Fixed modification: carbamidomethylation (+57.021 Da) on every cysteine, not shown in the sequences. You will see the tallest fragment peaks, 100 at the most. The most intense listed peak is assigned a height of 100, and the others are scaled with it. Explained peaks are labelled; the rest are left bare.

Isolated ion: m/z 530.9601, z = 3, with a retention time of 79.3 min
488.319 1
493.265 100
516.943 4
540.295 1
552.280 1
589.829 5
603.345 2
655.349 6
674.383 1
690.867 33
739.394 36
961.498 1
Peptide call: unidentified

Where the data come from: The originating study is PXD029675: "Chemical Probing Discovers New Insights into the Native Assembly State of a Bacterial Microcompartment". Source species: Salmonella enterica subsp. enterica serovar Typhimurium str. LT2. Conditions of this sample: strain: LT2; treatment: DSSO cross-linker. Digestion: trypsin. Setup: Orbitrap Fusion Lumos, CID.